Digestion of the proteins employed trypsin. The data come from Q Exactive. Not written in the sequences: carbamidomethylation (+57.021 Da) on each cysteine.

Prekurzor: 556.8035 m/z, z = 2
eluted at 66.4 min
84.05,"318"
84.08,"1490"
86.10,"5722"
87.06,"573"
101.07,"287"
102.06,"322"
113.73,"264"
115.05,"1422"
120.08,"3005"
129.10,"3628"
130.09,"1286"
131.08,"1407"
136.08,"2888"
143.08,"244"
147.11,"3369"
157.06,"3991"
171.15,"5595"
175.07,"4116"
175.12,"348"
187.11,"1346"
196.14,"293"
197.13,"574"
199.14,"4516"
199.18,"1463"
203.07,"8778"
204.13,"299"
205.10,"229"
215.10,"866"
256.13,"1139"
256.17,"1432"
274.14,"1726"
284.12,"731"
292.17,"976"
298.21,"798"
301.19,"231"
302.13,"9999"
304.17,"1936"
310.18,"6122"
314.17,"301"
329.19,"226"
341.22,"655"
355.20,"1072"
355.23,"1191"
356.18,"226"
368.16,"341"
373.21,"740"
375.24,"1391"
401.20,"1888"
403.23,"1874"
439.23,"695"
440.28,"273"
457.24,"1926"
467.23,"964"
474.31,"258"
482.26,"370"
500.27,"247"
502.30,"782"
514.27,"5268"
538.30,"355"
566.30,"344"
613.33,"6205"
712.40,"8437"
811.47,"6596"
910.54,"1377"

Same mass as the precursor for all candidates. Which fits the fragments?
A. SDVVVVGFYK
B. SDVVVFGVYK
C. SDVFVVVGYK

SDVVVVGFYK, candidate A.

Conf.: almost certain
Explained peaks:
m/z 84.08: imm. K-NH3
m/z 120.08: imm. F
m/z 129.10: y1-H2O
m/z 130.09: y1-NH3
m/z 136.08: imm. Y
m/z 147.11: y1
m/z 171.15: internal VV-CO
m/z 175.07: a2
m/z 187.11: internal DV-CO
m/z 199.14: internal VV
m/z 203.07: b2
m/z 205.10: internal GF
m/z 215.10: internal DV
m/z 256.17: internal VVG
m/z 274.14: a3
m/z 284.12: b3-H2O
m/z 292.17: y2-H2O
m/z 298.21: internal VVV
m/z 302.13: b3
m/z 304.17: internal VGF
m/z 310.18: y2
m/z 314.17: internal DVV
m/z 355.23: internal VVVG
m/z 368.16: internal GFY
m/z 373.21: a4
m/z 401.20: b4
m/z 403.23: internal VVGF
m/z 439.23: y3-H2O
m/z 457.24: y3
m/z 467.23: internal VGFY
m/z 482.26: b5-H2O
m/z 500.27: b5
m/z 514.27: y4
m/z 613.33: y5
m/z 712.40: y6
m/z 811.47: y7
m/z 910.54: y8